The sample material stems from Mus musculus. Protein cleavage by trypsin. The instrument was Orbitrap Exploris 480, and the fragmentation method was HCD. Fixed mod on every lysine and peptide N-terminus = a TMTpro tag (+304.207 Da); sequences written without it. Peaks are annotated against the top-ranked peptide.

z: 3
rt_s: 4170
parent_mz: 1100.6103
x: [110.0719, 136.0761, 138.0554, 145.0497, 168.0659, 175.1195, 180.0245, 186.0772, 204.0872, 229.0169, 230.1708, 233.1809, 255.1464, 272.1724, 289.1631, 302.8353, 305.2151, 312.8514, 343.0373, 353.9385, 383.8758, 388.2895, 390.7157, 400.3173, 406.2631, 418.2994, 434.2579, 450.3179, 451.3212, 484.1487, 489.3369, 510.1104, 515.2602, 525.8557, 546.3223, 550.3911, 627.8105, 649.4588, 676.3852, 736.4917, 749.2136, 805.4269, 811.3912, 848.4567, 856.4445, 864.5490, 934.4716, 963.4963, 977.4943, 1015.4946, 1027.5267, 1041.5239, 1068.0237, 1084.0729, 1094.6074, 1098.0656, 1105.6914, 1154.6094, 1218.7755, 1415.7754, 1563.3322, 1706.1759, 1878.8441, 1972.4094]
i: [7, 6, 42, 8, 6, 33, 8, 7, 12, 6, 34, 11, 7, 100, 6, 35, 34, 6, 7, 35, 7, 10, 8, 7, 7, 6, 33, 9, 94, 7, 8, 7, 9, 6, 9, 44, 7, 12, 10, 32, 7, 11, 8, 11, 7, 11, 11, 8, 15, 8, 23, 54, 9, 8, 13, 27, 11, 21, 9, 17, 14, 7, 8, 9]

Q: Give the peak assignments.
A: 451.3212 y1; 550.3911 y2; 649.4588 y3; 736.4917 y4; 864.5490 y5; 1105.6914 y7; 1218.7755 y8; 434.2579 b1; 676.3852 b3; 805.4269 b4; 934.4716 b5; 848.4567 b9++; 977.4943 b11++; 1041.5239 b12++; 1098.0656 b13++; 1154.6094 b14++; 406.2631 a1; 1094.6074 p-H2O+++; 305.2151 cleaved tag

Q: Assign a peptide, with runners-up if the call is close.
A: ELEEEEAEKEEQLLQQSVVK
Estimated confidence: high

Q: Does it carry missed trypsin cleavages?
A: Uncut after K9; total 1.

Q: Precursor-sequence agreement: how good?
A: The theoretical value, m/z 1100.6061, yields a relative error of +3.8 ppm.

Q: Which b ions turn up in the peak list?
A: b1, b3, b4, b5, b9, b11, b12, b13 and b14.